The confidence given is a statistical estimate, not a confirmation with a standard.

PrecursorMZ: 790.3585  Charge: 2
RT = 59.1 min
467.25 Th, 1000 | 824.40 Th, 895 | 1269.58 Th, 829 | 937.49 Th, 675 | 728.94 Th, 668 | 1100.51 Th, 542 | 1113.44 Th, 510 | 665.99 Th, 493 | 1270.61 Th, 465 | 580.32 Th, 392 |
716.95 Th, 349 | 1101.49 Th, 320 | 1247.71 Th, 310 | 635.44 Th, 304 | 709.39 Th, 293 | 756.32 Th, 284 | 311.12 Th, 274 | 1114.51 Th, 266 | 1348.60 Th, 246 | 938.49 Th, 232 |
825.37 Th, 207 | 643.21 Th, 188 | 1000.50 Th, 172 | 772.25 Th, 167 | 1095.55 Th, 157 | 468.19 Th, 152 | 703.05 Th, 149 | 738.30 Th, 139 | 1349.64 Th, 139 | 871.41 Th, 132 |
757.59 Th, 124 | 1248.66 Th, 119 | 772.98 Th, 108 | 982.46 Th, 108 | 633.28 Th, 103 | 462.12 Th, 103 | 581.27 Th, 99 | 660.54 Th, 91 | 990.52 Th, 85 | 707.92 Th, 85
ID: GC(pam)TFYLDEIRYE
Reliability: 0.99
Formula: C71H102N16O23S; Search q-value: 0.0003; Observed mass: 1578.702 Da
Peak labels:
311.12: y2
462.12: b4-H2O
467.25: y3
468.19: y3 iso1
580.32: y4
581.27: y4 iso1
635.44: b10++
643.21: b5
665.99: y10-H2O++
709.39: y5
716.95: b11++
738.30: b6-H2O
756.32: b6
824.40: y6
825.37: y6 iso1
871.41: b7
937.49: y7
938.49: y7 iso1
982.46: b8-H2O
1000.50: b8
1095.55: b9-H2O
1100.51: y8
1101.49: y8 iso1
1113.44: b9
1114.51: b9 iso1
1247.71: y9
1248.66: y9 iso1
1269.58: b10
1270.61: b10 iso1
1348.60: y10
1349.64: y10 iso1

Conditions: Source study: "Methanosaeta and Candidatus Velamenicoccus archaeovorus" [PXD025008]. Conditions of this sample: run type: fraction series; organism: Methanosaeta and Candidatus Velamenicoccus archaeovorus (enrichment culture); material: cells; medium: methanogenic medium with limonene as carbon source; fraction: gel slice 10. Digestion protease: trypsin. The measurements used LTQ Orbitrap Velos as the mass spectrometer and CID for fragmentation. Fragments were measured at unit resolution, so match them within 0.5 m/z.